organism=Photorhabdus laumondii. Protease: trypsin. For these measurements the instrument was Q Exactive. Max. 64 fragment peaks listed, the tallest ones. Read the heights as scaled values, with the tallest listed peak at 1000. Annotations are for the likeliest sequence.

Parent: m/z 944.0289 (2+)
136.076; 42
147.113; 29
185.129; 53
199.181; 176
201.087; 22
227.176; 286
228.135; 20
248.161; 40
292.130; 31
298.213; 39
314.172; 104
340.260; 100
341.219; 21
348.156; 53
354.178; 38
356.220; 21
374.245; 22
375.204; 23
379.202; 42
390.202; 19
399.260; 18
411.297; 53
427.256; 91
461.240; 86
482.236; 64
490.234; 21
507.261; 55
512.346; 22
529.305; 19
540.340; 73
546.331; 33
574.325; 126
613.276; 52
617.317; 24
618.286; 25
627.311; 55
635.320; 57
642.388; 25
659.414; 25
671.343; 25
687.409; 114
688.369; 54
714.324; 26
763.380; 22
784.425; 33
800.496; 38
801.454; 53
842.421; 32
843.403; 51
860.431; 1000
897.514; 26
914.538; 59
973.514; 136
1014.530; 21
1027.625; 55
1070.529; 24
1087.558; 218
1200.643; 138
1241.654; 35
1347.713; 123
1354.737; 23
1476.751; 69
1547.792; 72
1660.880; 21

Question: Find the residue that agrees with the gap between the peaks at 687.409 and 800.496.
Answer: The spacing comes out at 113.087. That corresponds to leucine or isoleucine (L/I), residue mass 113.084.

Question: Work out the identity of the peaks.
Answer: 147.113 -> y1, 185.129 -> int. IA, 199.181 -> a2, 201.087 -> int. AE, 227.176 -> b2, 228.135 -> int. LN, 248.161 -> y2, 298.213 -> int. IIA, 314.172 -> int. IAE, 340.260 -> b3, 341.219 -> int. LNI, 348.156 -> int. AEF, 354.178 -> int. PQQ, 375.204 -> int. FLN, 379.202 -> y3, 390.202 -> int. EFL, 411.297 -> b4, 427.256 -> int. IIAE, 461.240 -> int. IAEF, 482.236 -> int. PQQQ, 490.234 -> y4-NH3, 507.261 -> y4, 512.346 -> a5, 540.340 -> b5, 613.276 -> int. PQQQM, 618.286 -> y5-NH3, 635.320 -> y5, 659.414 -> a6, 687.409 -> b6, 714.324 -> int. PQQQMT, 763.380 -> y6, 800.496 -> b7, 842.421 -> y7-H2O, 843.403 -> y7-NH3, 860.431 -> y7, 897.514 -> b8-NH3, 914.538 -> b8, 973.514 -> y8, 1027.625 -> b9, 1070.529 -> y9-NH3, 1087.558 -> y9, 1200.643 -> y10, 1347.713 -> y11, 1476.751 -> y12, 1547.792 -> y13, 1660.880 -> y14

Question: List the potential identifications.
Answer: LIIAEFLNIPQQQMTK [99%]
Apparently also in the isolation window: AGYQLLNLQTYFTAGVK, 2+, precursor 944.01. Ions: 292.130 -> b3, 374.245 -> y4, 1014.530 -> y9, 1241.654 -> y11, 1354.737 -> y12